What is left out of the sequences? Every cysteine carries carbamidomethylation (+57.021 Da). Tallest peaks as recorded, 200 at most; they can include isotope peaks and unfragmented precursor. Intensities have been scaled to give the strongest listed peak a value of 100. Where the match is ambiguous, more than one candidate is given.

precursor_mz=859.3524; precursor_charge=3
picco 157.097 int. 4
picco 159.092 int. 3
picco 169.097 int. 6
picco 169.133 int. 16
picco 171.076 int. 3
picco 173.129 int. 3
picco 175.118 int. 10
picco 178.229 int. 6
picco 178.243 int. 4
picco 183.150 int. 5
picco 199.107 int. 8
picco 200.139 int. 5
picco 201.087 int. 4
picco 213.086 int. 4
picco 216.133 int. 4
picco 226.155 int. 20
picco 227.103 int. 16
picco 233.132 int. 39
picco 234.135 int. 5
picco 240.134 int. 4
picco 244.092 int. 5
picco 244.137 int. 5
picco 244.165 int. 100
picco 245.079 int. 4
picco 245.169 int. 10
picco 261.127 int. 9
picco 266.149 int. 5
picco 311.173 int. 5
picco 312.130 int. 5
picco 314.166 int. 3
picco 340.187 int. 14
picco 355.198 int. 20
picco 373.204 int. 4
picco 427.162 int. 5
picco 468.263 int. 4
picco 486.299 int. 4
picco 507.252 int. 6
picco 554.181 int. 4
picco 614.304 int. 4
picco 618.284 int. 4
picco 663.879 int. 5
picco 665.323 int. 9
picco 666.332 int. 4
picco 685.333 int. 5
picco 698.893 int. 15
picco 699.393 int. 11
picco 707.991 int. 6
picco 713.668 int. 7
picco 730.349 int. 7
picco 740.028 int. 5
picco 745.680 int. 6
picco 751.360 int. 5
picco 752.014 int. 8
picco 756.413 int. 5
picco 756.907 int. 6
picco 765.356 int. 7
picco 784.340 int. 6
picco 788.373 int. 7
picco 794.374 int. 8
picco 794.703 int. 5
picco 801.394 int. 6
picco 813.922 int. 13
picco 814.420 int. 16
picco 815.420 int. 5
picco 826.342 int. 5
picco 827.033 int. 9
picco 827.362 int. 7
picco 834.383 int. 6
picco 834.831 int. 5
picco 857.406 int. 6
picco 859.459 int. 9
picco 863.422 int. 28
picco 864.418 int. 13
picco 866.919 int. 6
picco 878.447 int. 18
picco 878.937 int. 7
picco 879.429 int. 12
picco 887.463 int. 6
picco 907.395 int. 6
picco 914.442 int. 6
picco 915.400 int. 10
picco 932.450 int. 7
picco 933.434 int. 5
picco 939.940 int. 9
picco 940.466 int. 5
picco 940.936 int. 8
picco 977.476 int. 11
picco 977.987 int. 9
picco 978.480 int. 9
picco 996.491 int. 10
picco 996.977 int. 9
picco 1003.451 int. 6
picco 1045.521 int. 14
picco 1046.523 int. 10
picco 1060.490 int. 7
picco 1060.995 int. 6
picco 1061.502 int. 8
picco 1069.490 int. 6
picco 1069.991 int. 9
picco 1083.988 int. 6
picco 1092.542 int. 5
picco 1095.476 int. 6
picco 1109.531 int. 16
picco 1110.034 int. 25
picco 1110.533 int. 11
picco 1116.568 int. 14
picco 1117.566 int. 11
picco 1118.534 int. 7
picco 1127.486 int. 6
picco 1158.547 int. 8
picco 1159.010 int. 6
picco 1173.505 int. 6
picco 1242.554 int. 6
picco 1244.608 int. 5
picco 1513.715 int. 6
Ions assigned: 244.165 [y_2] | 355.198 [y_3-H2O] | 226.155 [y_2-H2O] | 878.447 [y_15++] | 814.420 [y_14++ 13C] | 698.893 [y_12++] | 340.187 [LEP internal] | 813.922 [y_14++] | 977.476 [y_17-H3PO4++] | 699.393 [y_12++ 13C] | 245.169 [y_2 13C] | 1083.988 [y_18++] | 756.413 [y_13++] | 312.130 [b_4-H3PO4] | 427.162 [b_5-H3PO4] | 486.299 [y_4] | 373.204 [y_3]
Proposed peptide: AGNS(+79.97)DS(+79.97)EEDDANERVDLILEPK
Match confidence: high, 90%
Close rivals: none
Elemental formula: C98H160N28O49P2
Monoisotopic mass: 2575.0364 Da
Mass error: -0.4 ppm
Backbone bonds with an ion: 8 of 21
Species: Mus musculus
Measured neutral mass: 2575.035 Da
Order not shown by the fragments: A1-S4, D5-E7, A11-I18, P21-K22

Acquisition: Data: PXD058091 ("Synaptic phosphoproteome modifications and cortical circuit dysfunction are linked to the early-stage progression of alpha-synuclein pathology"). The sample was prepared from Mus musculus. The sample: strain: C57; material: sensorimotor cortex homogenate; treatment: alpha-synuclein preformed fibrils; time: 3 months post-injection; extract: phosphopeptide enrichment (PolyMAC). Cleavage enzyme: trypsin. Instrument = Orbitrap Fusion Lumos; fragmentation = HCD.